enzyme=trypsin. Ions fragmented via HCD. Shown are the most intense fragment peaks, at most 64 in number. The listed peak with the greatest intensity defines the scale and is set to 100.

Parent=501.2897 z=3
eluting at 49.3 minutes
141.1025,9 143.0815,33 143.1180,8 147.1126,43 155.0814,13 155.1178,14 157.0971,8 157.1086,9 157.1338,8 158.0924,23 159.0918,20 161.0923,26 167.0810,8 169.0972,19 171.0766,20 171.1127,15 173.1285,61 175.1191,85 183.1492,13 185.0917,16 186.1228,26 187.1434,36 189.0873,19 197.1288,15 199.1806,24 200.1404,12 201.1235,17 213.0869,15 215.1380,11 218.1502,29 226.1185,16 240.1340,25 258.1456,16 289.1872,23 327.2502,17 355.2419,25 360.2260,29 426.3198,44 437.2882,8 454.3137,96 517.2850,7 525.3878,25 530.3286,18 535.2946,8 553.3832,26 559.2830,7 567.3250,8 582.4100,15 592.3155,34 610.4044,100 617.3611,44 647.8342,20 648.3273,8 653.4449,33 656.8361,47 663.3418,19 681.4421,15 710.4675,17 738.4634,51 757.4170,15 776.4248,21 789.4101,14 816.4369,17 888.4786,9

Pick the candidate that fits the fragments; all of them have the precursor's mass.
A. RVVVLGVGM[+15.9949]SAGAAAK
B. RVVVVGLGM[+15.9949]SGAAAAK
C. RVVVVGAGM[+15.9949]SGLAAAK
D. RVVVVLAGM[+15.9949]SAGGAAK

C - RVVVVGAGM[+15.9949]SGLAAAK.

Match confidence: 0.99
Matched peaks: y1 147.1126, y2 218.1502, y3 289.1872, y4 360.2260, y6 530.3286, y7 617.3611, b3 355.2419, b4 454.3137, b5 553.3832, b6 610.4044, b7 681.4421, b8 738.4634, y2-H2O 200.1404, y2-NH3 201.1235, y9-CH4SO 757.4170, b4-NH3 437.2882, a3 327.2502, a4 426.3198, a5 525.3878, a6 582.4100, a7 653.4449, a8 710.4675, internal SGL-H2O 240.1340, internal SGL 258.1456